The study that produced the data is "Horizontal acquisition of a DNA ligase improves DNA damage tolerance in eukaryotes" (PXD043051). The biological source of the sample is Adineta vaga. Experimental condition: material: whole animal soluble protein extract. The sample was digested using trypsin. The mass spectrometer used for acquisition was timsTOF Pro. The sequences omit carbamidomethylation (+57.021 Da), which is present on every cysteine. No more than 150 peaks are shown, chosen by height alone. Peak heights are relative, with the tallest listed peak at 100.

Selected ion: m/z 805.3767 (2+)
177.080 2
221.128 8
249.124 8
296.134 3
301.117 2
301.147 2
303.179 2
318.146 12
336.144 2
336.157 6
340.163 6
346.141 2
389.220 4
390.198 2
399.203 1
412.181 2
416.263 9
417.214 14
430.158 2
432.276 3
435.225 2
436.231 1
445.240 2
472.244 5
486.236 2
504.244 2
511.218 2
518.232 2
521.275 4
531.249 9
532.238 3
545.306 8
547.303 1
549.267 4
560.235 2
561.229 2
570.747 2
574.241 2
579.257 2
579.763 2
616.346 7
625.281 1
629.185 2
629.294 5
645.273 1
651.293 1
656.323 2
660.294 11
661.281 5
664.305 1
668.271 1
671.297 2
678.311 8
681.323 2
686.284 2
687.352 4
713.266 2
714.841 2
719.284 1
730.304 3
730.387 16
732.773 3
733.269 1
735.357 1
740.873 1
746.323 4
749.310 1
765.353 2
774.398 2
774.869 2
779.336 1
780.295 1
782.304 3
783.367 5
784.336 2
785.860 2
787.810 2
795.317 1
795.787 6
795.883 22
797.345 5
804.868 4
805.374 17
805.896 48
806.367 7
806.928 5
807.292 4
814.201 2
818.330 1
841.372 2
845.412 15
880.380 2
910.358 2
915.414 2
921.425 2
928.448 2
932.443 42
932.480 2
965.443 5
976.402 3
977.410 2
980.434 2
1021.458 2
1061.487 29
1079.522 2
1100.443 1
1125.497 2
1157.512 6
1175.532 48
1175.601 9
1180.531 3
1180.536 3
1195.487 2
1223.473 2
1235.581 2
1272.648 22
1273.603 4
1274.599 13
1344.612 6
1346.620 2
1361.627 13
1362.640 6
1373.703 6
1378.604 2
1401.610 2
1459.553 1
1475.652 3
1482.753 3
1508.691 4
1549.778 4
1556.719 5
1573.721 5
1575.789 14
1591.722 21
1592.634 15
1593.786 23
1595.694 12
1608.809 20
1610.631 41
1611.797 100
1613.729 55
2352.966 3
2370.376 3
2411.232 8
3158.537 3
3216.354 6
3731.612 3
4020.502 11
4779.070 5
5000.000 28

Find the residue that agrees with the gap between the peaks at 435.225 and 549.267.
For a gap of 114.042, the match is asparagine (N), with residue mass 114.043.

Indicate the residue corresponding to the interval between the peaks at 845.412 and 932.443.
Difference 87.031, in line with serine (S) (residue mass 87.032).

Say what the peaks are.
303.179 -> y2 +QR, 416.263 -> y3 +L, 545.306 -> y4 +E, 616.346 -> y5 +A, 730.387 -> y6 +N, 845.412 -> y7 +D, 932.443 -> y8 +S, 1061.487 -> y9 +E, 531.249 -> y9 2+, 1175.532 -> y10 +N, 1274.599 -> y11 +V, 1361.627 -> y12 +S, 681.323 -> y12 2+, 1508.691 -> y13 +F, 249.124 -> b2 +TF, 336.157 -> b3 +S, 435.225 -> b4 +V, 549.267 -> b5 +N, 678.311 -> b6 +E, 765.353 -> b7 +S, 880.380 -> b8 +D, 915.414 -> y8-NH3, 1157.512 -> y10-H2O, 579.257 -> y10-H2O 2+, 579.763 -> y10-NH3 2+, 629.294 -> y11-NH3 2+, 1344.612 -> y12-NH3, 318.146 -> b3-H2O, 417.214 -> b4-H2O, 532.238 -> b5-NH3, 660.294 -> b6-H2O, 661.281 -> b6-NH3, 976.402 -> b9-H2O, 221.128 -> a2, 521.275 -> a5, 805.374 -> precursor 2+, 301.117 -> internal DNA, 430.158 -> internal DNAE, 977.410 -> b9-H2O iso1, 1362.640 -> y12 iso1

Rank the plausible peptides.
- TFSVNESDNAELQR (confident)

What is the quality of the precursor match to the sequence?
m/z calculated: 805.3763. Resulting error: +0.5 ppm.

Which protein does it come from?
Epidermal growth factor receptor substrate 15-like 1 (JYZ213_LOCUS12735, A0A814CI14, Adineta steineri), residues 355 to 368 (other genes whose proteins hold it: 4).

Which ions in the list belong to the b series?
b2, b3, b4, b5, b6, b7 and b8.

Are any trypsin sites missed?
No.